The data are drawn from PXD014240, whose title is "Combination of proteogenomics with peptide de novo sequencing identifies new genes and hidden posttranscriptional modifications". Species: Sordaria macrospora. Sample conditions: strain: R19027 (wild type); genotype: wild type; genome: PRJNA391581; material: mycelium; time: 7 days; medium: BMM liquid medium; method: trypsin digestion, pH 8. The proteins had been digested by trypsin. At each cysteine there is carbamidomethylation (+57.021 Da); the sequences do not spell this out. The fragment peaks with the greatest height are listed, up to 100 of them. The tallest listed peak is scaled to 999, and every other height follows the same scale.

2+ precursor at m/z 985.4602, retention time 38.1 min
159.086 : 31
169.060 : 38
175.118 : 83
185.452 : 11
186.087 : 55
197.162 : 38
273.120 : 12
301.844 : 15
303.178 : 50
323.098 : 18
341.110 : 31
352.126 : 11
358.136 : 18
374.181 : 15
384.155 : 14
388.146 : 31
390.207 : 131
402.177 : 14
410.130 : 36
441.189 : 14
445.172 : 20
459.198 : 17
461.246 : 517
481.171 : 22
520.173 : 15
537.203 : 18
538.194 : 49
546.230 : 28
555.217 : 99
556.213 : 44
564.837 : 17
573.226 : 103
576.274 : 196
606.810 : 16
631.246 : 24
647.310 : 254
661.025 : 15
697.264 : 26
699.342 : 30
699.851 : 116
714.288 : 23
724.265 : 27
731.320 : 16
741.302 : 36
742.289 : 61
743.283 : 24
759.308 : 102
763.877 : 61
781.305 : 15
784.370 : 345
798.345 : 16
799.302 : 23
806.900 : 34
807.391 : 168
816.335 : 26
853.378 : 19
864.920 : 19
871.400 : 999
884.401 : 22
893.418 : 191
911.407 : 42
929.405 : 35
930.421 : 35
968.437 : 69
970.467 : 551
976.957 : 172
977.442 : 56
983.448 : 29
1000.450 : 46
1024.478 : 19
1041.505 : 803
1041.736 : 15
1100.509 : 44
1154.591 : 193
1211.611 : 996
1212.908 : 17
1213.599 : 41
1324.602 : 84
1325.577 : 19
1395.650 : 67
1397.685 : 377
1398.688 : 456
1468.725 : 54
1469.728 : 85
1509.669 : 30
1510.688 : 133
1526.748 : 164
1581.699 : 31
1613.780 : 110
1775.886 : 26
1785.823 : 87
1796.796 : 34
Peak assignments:
175.118  y1
303.178  y2
390.207  y3
461.246  y4
576.274  y5
647.310  y6
784.370  y7
871.400  y8
970.467  y9
1041.505  y10
1154.591  y11
1211.611  y12
1397.685  y13
699.342  y13²⁺
1468.725  y14
806.900  y16²⁺
186.087  b2
358.136  b4
445.172  b5
573.226  b7
759.308  b8
816.335  b9
929.405  b10
1000.450  b11
1509.669  b16
1024.478  y10-NH3
884.401  y18-NH3²⁺
169.060  b2-NH3
341.110  b4-NH3
555.217  b7-H2O
741.302  b8-H2O
799.302  b9-NH3
911.407  b10-H2O
388.146  internal-QGDS
402.177  internal-SGAW
1398.688  y13 isotope
1469.728  y14 isotope
Peptide: GQGDSGAWGLAVSHADASQR
Est. probability: 0.99
Lower-ranked matches: none
Mods: none | Theoretical neutral mass: 1968.9038 Da | Share of listed intensity explained: 74% | Cleavages seen: 17 of 19 | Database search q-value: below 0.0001 | Protein match: glucan endo-1,3-beta-D-glucosidase (SMACR_03868, A0A8S8ZQ42) | Residues: 262-281